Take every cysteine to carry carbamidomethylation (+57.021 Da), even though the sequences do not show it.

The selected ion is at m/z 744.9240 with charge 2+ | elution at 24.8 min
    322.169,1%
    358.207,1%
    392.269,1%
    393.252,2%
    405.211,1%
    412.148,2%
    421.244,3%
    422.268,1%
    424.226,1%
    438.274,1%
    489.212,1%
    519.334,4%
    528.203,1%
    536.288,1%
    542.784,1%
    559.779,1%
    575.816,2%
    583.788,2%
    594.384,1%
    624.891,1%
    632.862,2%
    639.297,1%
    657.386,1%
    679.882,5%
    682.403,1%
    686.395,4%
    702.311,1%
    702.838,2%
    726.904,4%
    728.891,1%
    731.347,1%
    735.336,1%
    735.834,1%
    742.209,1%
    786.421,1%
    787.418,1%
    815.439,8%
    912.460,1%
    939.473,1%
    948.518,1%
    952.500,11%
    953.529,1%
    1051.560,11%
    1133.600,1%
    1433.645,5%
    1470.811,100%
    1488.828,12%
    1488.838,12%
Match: QPLVVHENANVLR (90%)
PTMs: none
Theoretical neutral mass: 1487.8209 Da
Precursor mass error: +8.4 ppm
Bonds covered: 5 of 12
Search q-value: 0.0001
Organism: Brucella abortus
Residues the ladder does not order: Q1-L3, N8-R13
Matched peaks:
m/z 1488.828: parent
m/z 952.500: y8
m/z 1051.560: y9
m/z 815.439: y7
m/z 686.395: y6
m/z 519.334: b5-H2O
m/z 421.244: b4-NH3
m/z 575.816: y10++
m/z 542.784: b10-H2O++
m/z 786.421: b7-NH3
m/z 438.274: b4
m/z 1133.600: y10-NH3

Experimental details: Taxon: Brucella abortus. Sample conditions: material: cell lysate; extract: Strep-tag affinity pull-down of MpcA (MagStrep XT beads). Protease for the digest: trypsin. The peptides were measured on timsTOF Pro.